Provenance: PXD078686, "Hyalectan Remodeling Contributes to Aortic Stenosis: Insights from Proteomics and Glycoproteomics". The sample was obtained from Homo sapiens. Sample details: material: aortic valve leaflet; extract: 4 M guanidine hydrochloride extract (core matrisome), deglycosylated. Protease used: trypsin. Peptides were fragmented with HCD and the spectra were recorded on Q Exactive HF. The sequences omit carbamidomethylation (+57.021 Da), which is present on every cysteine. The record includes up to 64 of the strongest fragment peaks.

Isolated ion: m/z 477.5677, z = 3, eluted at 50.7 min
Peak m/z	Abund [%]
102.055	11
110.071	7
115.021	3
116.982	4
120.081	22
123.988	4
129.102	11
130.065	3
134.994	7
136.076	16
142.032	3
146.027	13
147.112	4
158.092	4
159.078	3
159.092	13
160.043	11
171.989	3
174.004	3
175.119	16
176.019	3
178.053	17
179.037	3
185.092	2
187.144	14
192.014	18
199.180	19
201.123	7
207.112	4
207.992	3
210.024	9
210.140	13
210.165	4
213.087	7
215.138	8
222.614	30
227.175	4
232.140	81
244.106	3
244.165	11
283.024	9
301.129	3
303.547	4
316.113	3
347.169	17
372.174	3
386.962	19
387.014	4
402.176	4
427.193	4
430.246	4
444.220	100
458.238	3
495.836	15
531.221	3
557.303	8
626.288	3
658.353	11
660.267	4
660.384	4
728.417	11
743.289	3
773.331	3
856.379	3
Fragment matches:
y1 +R	175.119
y2 +G	232.140
y3 +D	347.169
y4 +P	444.220
y4++	222.614
y5 +L	557.303
y6 +T	658.353
b2 +IT	215.138
b4 +GW	458.238
y1-NH3	158.092
y4-NH3	427.193
b6-H2O	626.288
b8-H2O	856.379
a2	187.144
a3	244.165
a4	430.246
int. TG	159.078
int. PD-CO	185.092
int. PD	213.087
int. GW	244.106
int. GWG	301.129
int. GEE	316.113
int. TGWG	402.176
immonium E	102.055
immonium W	159.092
Shortlist: {"ITGWGEETLPDGR": "99%"}
Chemical formula: C62H95N17O22; Mass error: -1.7 ppm; Explained intensity: 55%; Cleavages seen: 8 of 12; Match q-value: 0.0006; Protein: Tubulointerstitial nephritis antigen-like (TINAGL1, Q9GZM7); Location: 404-416; Organism: Homo sapiens; Precursor neutral mass: 1429.681 Da; Stretches of unproven order: I1-T2, G3-W4, G5-E7